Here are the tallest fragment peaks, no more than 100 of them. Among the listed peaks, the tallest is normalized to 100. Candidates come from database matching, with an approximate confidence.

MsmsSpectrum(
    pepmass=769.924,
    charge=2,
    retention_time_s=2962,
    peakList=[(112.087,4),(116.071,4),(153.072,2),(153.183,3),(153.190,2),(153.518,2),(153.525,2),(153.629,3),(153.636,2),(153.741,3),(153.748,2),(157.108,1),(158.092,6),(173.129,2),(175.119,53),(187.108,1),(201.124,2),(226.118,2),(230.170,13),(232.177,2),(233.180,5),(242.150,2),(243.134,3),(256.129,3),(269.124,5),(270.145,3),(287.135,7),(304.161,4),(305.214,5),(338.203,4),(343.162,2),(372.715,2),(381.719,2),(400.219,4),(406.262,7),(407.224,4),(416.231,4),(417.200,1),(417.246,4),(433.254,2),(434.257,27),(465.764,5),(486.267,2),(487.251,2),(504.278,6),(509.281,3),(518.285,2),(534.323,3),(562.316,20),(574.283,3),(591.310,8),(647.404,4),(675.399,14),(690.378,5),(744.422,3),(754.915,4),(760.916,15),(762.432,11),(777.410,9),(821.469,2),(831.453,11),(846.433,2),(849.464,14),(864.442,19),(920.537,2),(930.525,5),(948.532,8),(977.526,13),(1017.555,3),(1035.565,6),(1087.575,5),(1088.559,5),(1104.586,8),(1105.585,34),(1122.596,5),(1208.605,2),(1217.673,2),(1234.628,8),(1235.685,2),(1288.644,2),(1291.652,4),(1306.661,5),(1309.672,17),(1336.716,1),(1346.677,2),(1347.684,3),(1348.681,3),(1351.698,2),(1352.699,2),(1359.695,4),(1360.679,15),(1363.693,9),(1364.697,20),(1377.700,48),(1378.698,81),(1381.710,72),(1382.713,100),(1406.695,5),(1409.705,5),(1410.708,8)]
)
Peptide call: [TMTpro]-EQLSSVSSLER
Chance of being right: 0.70
Other possibilities: [TMTpro]-EQLSSVSSIER 0.25
These differ only by I and L, which have the same mass.
Measured neutral mass: 1537.833 Da
Identified fragments, taking the likeliest candidate: 175.12 y1+, 1105.59 y10+, 434.26 b1+, 562.32 b2+, 864.44 y8+, 760.92 p-H2O++, 849.46 b5+, 675.40 b3+, 977.53 y9+, 831.45 b5-H2O+, 762.43 b4+, 777.41 y7+, 1104.59 b8-H2O+, 591.31 y5+, 948.53 b6+, 287.14 y2-NH3+, 406.26 a1+, 504.28 y4+, 1035.57 b7+, 158.09 y1-NH3+, 305.21 whole tag, 930.53 b6-H2O+, 690.38 y6+, 1088.56 y10-NH3+, 1087.58 y10-H2O+, 1122.60 b8+, 112.09 imm(R-NH3), 400.22 y3-NH3+, 304.16 y2+, 647.40 a3+, 417.25 y3+, 534.32 a2+, 744.42 b4-H2O+, 574.28 y5-NH3+, 243.13 internal-LE, 1017.56 b7-H2O+, 487.25 y4-NH3+, 1217.67 b9-H2O+, 920.54 a6+, 1235.69 b9+, 201.12 internal-LS, 173.13 internal-LS-CO, 821.47 a5+, 846.43 y8-H2O+, 242.15 internal-QL, 486.27 y4-H2O+, 417.20 internal-SSLE, 157.11 y1-H2O+, 187.11 internal-SV

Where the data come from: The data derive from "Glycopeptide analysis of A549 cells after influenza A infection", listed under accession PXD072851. Conditions of this sample: organism: Homo sapiens; influenza A virus; strain: A549; material: cells; fraction: F14. Enzyme: trypsin. The technique used to fragment the peptides was HCD.